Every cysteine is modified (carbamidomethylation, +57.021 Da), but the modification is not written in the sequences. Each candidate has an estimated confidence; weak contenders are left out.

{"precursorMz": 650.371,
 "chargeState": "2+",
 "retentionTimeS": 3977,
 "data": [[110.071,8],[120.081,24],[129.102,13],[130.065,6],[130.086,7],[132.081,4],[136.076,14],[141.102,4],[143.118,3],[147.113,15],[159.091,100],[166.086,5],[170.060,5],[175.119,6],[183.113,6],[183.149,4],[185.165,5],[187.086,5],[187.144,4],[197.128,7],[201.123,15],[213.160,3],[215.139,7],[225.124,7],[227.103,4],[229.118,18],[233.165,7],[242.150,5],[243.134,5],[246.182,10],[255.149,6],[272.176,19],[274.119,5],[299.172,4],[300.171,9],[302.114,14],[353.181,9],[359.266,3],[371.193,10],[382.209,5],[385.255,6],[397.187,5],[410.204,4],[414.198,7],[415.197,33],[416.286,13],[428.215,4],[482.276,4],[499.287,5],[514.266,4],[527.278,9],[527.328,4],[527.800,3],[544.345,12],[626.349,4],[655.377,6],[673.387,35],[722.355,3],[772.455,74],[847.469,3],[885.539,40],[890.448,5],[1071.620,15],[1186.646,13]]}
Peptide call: IDWLVEQGIVK, probability 0.99
Elemental formula: C61H98N14O17
Matched intensity: 70%
Cleavages seen: 10 of 10
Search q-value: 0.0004
Neutral mass: 1298.727 Da
Stretches of unproven order: none
Ion assignments: y1-H2O 129.10 | y1-NH3 130.09 | y1 147.11 | immonium W 159.09 | int. LV-CO 185.17 | a2 201.12 | int. LV 213.16 | b2 229.12 | y2 246.18 | int. WL-CO 272.18 | int. DW-CO 274.12 | int. QGI 299.17 | int. WL 300.17 | int. DW 302.11 | y3 359.27 | b3-H2O 397.19 | int. VEQG 414.20 | b3 415.20 | y4 416.29 | int. EQGI 428.22 | int. DWLV 514.27 | y9-NH3++ 527.80 | y5 544.35 | y6-H2O 655.38 | y6 673.39 | y7 772.46 | y8 885.54 | y9 1071.62 | y10 1186.65

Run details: Protease: trypsin. The mass spectrometer used was Orbitrap Exploris 480, with HCD as the fragmentation method.